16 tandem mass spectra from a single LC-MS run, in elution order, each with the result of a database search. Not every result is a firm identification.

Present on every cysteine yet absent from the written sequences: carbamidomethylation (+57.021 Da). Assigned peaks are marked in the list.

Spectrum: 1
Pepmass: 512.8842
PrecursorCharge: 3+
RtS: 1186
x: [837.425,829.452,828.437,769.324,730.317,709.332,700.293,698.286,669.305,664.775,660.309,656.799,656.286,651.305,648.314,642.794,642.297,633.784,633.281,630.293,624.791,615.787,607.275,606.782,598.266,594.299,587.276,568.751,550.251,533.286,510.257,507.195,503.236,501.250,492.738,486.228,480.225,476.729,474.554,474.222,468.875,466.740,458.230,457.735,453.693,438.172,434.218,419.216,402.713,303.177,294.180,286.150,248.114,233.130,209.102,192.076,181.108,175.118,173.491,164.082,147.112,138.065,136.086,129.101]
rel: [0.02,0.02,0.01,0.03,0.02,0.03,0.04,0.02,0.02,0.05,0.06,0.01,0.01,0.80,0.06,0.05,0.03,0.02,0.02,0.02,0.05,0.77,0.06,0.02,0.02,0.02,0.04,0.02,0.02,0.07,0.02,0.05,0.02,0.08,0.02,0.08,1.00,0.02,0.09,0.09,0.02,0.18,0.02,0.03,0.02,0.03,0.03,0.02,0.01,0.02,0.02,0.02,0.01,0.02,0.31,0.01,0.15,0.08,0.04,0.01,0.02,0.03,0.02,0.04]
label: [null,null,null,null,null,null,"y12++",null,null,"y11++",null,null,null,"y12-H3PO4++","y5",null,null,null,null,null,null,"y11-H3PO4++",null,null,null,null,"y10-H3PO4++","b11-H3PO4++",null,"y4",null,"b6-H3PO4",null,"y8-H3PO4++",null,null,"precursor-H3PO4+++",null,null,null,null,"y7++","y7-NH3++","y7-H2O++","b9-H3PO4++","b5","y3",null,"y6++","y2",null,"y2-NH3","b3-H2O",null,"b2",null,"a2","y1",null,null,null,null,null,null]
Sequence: HAGGDS[+79.9663]QRDVMQR
How sure: 98%
Precursor mass error: +0.5 ppm; Precursor neutral mass: 1535.631 Da

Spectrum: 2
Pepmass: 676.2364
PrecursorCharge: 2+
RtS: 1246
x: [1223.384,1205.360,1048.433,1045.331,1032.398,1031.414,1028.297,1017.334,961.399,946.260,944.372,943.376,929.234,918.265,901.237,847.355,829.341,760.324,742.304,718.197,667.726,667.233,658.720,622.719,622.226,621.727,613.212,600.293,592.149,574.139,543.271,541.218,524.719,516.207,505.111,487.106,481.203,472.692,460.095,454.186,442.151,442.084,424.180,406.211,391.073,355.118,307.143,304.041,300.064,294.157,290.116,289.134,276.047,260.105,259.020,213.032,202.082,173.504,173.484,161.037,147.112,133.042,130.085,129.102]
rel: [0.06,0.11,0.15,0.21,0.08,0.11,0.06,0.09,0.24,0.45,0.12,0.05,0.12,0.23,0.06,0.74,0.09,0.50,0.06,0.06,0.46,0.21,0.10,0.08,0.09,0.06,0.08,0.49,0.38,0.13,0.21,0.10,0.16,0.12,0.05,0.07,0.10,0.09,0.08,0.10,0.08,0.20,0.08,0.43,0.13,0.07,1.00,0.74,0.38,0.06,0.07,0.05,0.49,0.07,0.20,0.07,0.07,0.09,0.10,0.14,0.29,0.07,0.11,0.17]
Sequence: no reliable match
Precursor neutral mass: 1350.458 Da

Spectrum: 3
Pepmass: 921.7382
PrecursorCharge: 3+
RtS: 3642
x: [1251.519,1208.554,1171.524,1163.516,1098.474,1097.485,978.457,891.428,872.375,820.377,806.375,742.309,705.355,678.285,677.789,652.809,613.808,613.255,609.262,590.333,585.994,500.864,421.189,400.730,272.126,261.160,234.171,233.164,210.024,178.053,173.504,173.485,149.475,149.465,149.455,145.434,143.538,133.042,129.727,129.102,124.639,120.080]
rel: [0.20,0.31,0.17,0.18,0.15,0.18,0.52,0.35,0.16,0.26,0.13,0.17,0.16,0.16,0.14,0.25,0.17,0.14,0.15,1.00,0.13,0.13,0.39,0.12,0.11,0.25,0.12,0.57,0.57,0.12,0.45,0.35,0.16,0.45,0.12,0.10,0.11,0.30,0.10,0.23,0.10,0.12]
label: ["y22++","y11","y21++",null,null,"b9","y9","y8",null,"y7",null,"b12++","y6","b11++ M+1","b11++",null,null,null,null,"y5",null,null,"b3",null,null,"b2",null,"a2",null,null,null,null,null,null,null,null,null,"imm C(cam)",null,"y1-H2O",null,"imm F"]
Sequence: LFCPEHSPEQEEATESADDPSMKK with an M+1 precursor
How sure: 90%
Precursor neutral mass: 2762.193 Da (M+1 peak)

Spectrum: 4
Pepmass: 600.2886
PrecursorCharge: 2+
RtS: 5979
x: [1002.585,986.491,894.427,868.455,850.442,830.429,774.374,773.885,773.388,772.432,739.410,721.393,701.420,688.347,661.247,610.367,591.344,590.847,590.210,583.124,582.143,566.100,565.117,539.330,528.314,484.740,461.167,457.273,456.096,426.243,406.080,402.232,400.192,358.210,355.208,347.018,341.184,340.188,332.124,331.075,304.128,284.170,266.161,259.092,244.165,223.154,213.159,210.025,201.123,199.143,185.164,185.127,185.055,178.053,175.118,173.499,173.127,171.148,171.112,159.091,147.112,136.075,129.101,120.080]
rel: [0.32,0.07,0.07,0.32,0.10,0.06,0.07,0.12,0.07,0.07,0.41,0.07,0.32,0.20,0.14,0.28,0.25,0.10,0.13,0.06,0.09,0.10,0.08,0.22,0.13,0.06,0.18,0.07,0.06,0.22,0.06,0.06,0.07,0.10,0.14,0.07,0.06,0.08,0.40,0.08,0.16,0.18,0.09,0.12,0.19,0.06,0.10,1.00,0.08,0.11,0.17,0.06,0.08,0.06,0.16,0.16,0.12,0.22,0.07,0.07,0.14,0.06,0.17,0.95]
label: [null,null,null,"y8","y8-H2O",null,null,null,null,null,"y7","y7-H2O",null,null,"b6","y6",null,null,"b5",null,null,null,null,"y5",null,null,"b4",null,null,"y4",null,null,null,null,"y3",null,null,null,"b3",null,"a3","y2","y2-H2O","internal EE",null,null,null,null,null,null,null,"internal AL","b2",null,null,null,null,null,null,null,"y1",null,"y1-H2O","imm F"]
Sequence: SN[-17.0265]FEEALAAHK
How sure: 70%
Precursor neutral mass: 1198.563 Da

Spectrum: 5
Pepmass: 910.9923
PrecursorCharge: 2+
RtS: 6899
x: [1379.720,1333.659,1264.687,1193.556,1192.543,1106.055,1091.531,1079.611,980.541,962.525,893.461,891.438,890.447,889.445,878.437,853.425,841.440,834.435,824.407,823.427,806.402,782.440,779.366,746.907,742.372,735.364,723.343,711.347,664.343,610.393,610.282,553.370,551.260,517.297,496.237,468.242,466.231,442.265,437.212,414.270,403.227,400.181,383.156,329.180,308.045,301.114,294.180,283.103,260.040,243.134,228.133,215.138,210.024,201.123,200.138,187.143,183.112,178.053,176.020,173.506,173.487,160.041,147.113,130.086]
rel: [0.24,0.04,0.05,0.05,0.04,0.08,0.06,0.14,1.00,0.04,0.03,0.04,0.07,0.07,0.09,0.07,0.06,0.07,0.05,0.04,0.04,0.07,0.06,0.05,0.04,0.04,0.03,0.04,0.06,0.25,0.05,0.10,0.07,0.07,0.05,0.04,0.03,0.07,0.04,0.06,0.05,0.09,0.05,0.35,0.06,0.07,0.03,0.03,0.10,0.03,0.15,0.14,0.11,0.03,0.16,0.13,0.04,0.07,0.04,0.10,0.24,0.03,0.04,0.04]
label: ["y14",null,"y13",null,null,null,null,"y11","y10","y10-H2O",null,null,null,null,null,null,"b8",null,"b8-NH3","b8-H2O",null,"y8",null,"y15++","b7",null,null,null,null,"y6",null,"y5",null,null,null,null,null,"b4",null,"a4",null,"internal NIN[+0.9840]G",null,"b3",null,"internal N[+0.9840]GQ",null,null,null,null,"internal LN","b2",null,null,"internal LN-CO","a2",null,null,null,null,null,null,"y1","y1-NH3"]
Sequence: TLNIN[+0.9840]GQVPTGDGPPLVK
How sure: 99%
Precursor mass error: +1.1 ppm; Precursor neutral mass: 1819.970 Da

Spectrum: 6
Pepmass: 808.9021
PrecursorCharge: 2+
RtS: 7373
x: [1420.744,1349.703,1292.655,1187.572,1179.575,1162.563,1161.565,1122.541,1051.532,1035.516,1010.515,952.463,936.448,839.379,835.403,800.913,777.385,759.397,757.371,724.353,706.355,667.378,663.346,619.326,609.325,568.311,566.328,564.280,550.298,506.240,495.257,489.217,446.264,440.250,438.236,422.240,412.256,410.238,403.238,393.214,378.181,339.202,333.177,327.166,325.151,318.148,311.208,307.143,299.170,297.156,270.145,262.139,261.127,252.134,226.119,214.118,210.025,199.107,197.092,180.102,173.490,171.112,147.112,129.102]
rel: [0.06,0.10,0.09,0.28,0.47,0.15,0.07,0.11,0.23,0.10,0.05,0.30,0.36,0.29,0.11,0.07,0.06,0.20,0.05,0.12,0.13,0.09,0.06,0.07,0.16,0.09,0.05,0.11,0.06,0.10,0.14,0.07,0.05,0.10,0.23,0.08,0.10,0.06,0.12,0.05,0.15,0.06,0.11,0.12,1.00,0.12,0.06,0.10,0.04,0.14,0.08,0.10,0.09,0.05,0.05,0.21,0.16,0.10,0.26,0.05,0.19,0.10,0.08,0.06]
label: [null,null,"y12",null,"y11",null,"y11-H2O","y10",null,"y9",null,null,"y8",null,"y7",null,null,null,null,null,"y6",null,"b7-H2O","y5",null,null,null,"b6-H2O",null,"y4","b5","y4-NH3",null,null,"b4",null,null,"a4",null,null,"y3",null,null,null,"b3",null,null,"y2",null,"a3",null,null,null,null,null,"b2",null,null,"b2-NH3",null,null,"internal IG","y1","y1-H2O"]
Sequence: VNQ[-17.0265]IGSVTESLQACK
How sure: 50%
Alternatives: VN[-17.0265]QIGSVTESLQACK (prob. 10%); VN[-17.0265]QIGSVTESIQACK (prob. 10%)
Precursor neutral mass: 1615.790 Da

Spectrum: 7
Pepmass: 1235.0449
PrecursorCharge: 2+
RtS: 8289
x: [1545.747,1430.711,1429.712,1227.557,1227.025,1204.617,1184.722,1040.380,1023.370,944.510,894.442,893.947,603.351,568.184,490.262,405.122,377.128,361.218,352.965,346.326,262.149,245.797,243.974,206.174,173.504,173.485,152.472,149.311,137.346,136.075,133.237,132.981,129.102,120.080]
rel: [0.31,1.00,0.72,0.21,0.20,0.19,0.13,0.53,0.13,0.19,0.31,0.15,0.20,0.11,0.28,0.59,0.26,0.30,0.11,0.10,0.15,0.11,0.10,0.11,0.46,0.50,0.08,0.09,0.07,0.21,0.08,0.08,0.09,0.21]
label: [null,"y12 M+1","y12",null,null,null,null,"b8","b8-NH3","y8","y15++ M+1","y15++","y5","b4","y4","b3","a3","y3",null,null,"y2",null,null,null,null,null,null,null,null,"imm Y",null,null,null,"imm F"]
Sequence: CN[-17.0265]FYDNKDPECVNNLLEVSR
How sure: 40%
Precursor neutral mass: 2468.075 Da

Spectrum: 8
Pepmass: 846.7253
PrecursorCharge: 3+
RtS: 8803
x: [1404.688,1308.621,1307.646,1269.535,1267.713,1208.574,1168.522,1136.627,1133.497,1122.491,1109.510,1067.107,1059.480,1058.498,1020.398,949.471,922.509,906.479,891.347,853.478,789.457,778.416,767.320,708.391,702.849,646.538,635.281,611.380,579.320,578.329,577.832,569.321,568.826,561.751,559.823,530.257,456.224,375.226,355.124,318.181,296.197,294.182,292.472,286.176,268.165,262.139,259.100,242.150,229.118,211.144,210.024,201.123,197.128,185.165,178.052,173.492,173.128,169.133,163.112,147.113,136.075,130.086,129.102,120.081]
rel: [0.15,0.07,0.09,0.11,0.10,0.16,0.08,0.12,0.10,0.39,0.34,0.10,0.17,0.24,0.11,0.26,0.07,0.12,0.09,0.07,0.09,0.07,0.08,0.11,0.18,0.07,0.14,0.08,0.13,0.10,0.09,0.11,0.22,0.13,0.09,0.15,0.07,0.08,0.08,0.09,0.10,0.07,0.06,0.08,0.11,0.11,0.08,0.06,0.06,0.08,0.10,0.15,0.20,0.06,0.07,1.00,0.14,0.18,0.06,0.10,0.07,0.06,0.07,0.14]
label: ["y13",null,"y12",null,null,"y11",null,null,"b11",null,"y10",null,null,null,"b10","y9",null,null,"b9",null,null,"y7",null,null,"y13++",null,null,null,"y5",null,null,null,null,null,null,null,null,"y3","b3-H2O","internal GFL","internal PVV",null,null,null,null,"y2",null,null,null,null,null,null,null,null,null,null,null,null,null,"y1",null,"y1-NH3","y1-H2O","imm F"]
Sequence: EENADFGGAELPVVCGNAQGFLDK with an M+1 precursor
How sure: 99%
Precursor neutral mass: 2537.154 Da (M+1 peak)

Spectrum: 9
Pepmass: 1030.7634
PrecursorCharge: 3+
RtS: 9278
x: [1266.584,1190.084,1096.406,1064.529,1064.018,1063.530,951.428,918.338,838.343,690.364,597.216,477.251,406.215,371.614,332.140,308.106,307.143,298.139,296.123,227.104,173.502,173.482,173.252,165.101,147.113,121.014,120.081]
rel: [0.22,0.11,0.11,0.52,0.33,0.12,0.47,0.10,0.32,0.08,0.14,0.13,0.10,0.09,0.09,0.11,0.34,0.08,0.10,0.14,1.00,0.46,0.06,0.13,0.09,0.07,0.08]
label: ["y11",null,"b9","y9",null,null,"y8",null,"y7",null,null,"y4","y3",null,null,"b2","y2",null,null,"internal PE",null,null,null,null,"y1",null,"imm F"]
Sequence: FCPGSQCCVEDGPESIDSIIDMDAVCK with an M+1 precursor
How sure: 90%
Precursor neutral mass: 3089.268 Da (M+1 peak)

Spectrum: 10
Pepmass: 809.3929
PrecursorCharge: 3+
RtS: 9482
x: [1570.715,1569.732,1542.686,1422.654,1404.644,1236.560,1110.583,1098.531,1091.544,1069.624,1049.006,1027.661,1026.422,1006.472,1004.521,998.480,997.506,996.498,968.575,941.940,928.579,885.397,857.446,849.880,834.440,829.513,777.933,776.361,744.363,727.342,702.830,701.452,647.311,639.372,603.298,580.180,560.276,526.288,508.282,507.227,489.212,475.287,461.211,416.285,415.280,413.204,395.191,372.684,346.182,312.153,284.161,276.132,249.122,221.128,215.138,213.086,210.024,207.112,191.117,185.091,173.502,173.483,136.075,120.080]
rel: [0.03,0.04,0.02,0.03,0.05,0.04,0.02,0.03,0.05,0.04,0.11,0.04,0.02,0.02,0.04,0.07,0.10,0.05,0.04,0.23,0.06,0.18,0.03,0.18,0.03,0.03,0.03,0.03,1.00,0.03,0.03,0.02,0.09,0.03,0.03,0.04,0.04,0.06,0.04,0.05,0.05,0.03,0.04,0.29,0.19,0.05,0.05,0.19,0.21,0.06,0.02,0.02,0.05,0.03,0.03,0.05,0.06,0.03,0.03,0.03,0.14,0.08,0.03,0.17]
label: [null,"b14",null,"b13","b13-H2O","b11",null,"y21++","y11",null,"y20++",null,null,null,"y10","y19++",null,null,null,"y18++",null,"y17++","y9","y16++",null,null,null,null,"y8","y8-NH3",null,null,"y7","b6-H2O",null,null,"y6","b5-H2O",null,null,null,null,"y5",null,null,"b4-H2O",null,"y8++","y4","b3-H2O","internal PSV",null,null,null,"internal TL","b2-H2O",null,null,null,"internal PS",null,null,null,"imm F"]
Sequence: ETVTLLAPNCDVSFIPSVDGGGR with a sodium ion in place of a proton (+21.982 Da); the site is not settled
How sure: 90%
Precursor neutral mass: 2425.157 Da

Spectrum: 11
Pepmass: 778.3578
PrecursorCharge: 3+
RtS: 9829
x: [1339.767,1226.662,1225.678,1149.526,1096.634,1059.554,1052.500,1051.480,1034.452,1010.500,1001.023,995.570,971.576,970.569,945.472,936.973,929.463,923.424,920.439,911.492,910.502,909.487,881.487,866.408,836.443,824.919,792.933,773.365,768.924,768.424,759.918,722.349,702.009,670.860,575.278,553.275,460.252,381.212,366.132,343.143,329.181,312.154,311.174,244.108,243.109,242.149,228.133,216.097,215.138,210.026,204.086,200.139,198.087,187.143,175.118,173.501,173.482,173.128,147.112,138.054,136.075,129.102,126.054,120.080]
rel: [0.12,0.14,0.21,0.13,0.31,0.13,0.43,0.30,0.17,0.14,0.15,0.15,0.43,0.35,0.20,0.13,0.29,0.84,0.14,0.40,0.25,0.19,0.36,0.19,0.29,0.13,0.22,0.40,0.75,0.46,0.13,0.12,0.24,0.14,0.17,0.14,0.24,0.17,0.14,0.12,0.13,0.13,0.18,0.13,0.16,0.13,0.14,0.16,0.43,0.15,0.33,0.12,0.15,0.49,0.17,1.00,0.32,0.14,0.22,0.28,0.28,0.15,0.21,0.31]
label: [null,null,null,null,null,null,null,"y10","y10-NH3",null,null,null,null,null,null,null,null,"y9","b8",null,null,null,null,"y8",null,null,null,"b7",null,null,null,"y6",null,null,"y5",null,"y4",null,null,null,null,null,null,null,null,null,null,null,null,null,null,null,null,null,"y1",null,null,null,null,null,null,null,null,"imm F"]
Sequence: MPPFTQAFCSLQGGSFDVADR with an M+2 precursor
How sure: 90%
Precursor neutral mass: 2332.052 Da (M+2 peak)

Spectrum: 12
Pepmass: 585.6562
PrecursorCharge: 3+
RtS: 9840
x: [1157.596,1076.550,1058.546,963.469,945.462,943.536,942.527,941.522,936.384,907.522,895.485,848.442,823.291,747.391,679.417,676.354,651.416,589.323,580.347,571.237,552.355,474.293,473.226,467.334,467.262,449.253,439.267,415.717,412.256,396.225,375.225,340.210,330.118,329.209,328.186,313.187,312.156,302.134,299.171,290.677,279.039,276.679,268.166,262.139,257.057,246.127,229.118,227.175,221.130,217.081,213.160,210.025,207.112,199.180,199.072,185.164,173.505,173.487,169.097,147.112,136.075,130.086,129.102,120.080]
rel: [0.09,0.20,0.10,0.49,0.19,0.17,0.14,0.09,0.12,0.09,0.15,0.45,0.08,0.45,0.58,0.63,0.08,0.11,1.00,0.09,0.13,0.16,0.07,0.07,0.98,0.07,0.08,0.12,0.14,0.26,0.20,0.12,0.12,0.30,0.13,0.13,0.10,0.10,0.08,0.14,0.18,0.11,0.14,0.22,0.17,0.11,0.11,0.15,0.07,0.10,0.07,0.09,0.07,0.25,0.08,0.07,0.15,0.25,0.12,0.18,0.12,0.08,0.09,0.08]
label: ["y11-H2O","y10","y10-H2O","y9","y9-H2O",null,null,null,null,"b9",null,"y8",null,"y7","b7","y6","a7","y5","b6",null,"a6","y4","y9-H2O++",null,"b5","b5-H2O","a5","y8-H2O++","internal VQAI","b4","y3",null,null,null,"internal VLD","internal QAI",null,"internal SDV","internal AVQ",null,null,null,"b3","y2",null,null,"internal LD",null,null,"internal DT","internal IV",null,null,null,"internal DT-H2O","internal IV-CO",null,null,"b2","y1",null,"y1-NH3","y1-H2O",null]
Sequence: PAVQAIVLDTASDVLDK
How sure: 99%
Precursor mass error: +0.3 ppm; Precursor neutral mass: 1753.947 Da; Termini: one end was not made by the enzyme

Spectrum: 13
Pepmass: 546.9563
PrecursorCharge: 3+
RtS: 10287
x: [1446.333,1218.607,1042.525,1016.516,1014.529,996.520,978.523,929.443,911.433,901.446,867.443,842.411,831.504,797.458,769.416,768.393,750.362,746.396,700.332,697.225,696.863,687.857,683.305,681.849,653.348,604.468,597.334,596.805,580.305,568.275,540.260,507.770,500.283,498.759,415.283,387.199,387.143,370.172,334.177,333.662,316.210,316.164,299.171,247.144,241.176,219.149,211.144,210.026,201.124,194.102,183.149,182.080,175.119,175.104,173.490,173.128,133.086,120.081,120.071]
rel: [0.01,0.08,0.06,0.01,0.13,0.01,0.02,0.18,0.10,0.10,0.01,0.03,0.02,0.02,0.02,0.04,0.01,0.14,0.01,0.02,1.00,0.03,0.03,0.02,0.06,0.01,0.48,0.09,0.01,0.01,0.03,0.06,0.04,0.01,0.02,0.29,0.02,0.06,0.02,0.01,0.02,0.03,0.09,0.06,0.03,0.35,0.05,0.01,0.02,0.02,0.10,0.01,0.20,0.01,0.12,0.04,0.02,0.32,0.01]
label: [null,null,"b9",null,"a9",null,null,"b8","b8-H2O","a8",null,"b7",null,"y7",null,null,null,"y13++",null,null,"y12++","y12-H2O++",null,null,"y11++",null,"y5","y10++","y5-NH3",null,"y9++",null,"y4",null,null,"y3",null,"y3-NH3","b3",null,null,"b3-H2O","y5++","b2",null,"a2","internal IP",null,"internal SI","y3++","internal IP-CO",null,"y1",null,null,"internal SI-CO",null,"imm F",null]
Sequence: FVSILMESIPLPDR and a sodium ion in place of a proton (+21.982 Da), position not fixed by the fragments
How sure: 90%
Precursor neutral mass: 1637.847 Da

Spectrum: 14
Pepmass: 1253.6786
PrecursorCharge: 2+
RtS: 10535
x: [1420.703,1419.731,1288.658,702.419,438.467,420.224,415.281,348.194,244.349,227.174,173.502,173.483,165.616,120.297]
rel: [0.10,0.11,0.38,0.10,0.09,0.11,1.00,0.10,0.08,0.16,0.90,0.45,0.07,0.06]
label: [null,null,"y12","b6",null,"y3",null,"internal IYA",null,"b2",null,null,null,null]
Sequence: LIIYAQLTGLMPQVESTGAVCLK with an M+1 precursor
How sure: 60%
Precursor neutral mass: 2505.343 Da (M+1 peak)

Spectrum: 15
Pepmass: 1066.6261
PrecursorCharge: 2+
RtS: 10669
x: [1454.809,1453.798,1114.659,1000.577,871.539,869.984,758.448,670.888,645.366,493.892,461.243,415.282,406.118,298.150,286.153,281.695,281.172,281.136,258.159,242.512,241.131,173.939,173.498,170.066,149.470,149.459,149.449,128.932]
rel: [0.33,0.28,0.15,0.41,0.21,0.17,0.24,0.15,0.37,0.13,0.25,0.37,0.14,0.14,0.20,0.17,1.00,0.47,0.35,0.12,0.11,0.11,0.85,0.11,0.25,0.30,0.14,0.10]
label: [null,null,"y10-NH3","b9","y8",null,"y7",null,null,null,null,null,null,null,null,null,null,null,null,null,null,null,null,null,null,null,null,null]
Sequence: VLVLTSCRAFLLSARIPSK with an M+1 precursor
How sure: 60%
Precursor neutral mass: 2131.238 Da (M+1 peak)

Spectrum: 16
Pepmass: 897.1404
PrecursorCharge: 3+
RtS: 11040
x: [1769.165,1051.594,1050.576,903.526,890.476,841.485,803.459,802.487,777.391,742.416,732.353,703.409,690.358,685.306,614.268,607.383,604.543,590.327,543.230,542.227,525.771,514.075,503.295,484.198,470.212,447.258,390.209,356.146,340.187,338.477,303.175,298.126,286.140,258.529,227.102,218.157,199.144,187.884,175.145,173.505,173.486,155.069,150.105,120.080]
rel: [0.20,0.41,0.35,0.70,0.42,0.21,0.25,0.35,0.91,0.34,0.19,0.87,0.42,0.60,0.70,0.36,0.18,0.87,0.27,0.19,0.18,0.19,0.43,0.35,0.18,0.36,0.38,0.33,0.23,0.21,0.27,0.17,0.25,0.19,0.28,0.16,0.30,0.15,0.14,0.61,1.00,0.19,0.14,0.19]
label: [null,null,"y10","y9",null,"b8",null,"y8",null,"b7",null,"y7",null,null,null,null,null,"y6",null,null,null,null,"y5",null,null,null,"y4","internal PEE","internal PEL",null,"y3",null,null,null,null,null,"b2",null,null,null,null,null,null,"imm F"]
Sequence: VVFGPELVSLDPEEQFTVLSLSAGR
How sure: 90%
Precursor mass error: -0.6 ppm; Precursor neutral mass: 2688.399 Da

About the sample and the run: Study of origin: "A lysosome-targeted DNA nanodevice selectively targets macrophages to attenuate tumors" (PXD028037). The sample was prepared from Mus musculus. Cells lysed in 4% sodium deoxycholate, reduced with DTT, alkylated with iodoacetamide, trypsin digested overnight, SDC removed by TFA precipitation, desalted on Oasis HLB µElution plate; LC-MS/MS on Orbitrap Fusion Lumos. The proteins were cleaved with trypsin. Run on Orbitrap Fusion Lumos, fragmented with HCD.